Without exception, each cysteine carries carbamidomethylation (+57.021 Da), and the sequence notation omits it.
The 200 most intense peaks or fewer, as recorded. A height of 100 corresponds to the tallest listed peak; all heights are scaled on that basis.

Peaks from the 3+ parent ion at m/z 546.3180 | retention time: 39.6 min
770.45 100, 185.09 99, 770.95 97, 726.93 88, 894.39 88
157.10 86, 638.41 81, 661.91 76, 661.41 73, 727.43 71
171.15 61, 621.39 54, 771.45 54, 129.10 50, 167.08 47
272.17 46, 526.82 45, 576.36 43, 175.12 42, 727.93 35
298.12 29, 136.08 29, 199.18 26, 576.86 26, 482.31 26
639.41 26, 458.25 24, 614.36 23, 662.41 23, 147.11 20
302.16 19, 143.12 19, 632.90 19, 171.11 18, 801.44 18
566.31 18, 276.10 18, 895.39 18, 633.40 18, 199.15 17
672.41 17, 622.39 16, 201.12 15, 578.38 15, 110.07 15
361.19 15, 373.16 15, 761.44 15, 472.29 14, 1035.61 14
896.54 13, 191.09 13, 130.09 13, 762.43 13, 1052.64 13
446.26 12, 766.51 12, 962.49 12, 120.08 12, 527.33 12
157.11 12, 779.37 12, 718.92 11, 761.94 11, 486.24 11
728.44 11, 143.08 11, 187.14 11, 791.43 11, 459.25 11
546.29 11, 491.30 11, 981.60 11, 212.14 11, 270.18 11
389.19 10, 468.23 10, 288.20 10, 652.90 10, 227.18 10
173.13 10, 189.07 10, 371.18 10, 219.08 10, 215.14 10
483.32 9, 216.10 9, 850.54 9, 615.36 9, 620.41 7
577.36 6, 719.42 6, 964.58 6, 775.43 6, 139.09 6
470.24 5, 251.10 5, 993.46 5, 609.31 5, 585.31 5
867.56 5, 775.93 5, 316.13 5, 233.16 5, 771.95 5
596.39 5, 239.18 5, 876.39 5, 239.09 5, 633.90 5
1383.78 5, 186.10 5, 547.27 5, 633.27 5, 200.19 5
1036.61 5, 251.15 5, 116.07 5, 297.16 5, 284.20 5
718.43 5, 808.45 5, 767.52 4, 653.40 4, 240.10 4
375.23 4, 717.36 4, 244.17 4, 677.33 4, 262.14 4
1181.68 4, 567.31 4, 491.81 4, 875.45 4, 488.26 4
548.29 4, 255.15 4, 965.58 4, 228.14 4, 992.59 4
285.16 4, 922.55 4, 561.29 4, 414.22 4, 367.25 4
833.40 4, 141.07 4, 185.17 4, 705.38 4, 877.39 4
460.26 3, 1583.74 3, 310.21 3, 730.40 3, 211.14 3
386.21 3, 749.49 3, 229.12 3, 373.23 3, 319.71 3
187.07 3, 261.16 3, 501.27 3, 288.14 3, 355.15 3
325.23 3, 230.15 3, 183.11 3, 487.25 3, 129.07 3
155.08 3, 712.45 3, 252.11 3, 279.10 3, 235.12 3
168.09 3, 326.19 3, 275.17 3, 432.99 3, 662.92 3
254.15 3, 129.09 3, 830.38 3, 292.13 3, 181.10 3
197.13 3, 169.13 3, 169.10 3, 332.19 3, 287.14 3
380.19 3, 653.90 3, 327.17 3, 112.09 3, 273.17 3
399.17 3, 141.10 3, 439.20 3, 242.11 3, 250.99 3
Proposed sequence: PSMGLVANTKPIRPR (near certain, 99%)
Mods: none; Chemical formula: C71H125N23O19S; Calculated monoisotopic mass: 1635.9243 Da; Error: +4.8 ppm; Explained intensity: 64%; Cleavages seen: 12 of 14; From protein: Monocarboxylate transporter 1 (SLC16A1, P53985); Position in protein: 314-328; Species: Homo sapiens
Labelled peaks: imm. R-NH3 = 112.09, internal-GL-CO = 143.12, a2 = 157.10, y1-H2O = 157.11, b2-H2O = 167.08, b2-H2O isotope = 168.09, internal-GL = 171.11, y1 = 175.12, b2 = 185.09, b2 isotope = 186.10, internal-MG = 189.07, internal-SM-CO = 191.09, internal-PI = 211.14, internal-TK-H2O = 212.14, internal-NT = 216.10, internal-SM = 219.08, internal-TK = 230.15, y2-NH3 = 255.15, internal-GLV = 270.18, y2 = 272.17, y2 isotope = 273.17, internal-SMG = 276.10, internal-LVA = 284.20, internal-VAN = 285.16, internal-ANT = 287.14, a3 = 288.14, b3-H2O = 298.12, internal-MGL = 302.16, b3 = 316.13, y5^2 = 319.71, b4-H2O = 355.15, internal-PIR = 367.25, b4 = 373.16, internal-VANT = 386.21, internal-SMGL = 389.19, a5 = 458.25, a5 isotope = 459.25, b5-H2O = 468.23, b5 = 486.24, b5 isotope = 487.25, y8^2 = 491.30, y9^2 = 526.82, y9^2 isotope = 527.33, y10^2 = 576.36, y10^2 isotope = 576.86, y10^2 2nd isotope = 577.36, b6 = 585.31, y5-NH3 = 621.39, y5-NH3 isotope = 622.39, y11^2 = 632.90, y11^2 isotope = 633.40, y11^2 2nd isotope = 633.90, y5 = 638.41, y5 isotope = 639.41, y12-NH3^2 = 652.90, y12-NH3^2 isotope = 653.40, y12-NH3^2 2nd isotope = 653.90, y12^2 = 661.41, y12^2 isotope = 661.91, y12^2 2nd isotope = 662.41, y12^2 3rd isotope = 662.92, y13-NH3^2 = 718.43, y13^2 = 726.93, y13^2 isotope = 727.43, y13^2 2nd isotope = 727.93, y13^2 3rd isotope = 728.44, y6-NH3 = 749.49, y14-H2O^2 = 761.44, y14-H2O^2 isotope = 761.94, y6 = 766.51, y6 isotope = 767.52, y14^2 = 770.45, y14^2 isotope = 770.95, y14^2 2nd isotope = 771.45, y14^2 3rd isotope = 771.95, y7-NH3 = 850.54, y7 = 867.56, y8-NH3 = 964.58, y8-NH3 isotope = 965.58, y8 = 981.60, y9-NH3 = 1035.61, y9-NH3 isotope = 1036.61, y9 = 1052.64

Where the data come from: The sample material stems from Homo sapiens. Proteins were cut into peptides with trypsin. Fragmented by HCD.